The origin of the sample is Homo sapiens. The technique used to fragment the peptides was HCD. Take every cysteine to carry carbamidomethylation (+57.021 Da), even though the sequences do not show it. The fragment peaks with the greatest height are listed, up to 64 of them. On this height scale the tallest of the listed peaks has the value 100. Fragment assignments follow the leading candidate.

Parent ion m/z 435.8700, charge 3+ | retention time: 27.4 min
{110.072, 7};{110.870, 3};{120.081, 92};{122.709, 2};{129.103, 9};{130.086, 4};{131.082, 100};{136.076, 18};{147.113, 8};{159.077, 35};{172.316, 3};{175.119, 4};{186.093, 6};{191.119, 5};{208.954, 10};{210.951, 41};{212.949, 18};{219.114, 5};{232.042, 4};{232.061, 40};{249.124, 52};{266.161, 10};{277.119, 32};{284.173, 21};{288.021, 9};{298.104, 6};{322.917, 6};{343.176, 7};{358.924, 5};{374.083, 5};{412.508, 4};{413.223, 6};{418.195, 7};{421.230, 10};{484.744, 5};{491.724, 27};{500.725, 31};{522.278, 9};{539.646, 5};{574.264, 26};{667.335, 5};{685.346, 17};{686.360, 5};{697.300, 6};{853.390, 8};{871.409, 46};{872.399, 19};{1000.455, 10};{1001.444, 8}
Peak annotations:
* 110.072 = H immonium
* 120.081 = F immonium
* 129.103 = y1-H2O+
* 130.086 = y1-NH3+
* 131.082 = a2+
* 136.076 = Y immonium
* 147.113 = y1+
* 159.077 = b2+
* 191.119 = internal AF-CO
* 219.114 = internal AF
* 249.124 = internal FE-CO
* 266.161 = y2-H2O+
* 277.119 = internal FE
* 284.173 = y2+
* 343.176 = y5++
* 421.230 = y3+
* 491.724 = y8-H2O++
* 500.725 = y8++
* 522.278 = y4+
* 574.264 = y9++
* 667.335 = y5-H2O+
* 685.346 = y5+
* 853.390 = y7-H2O+
* 871.409 = y7+
* 1000.455 = y8+
Suggested sequence: SAFEGEYTHHK
Match confidence: 99%
Mass error: +7.3 ppm
Cleavages seen: 8 of 10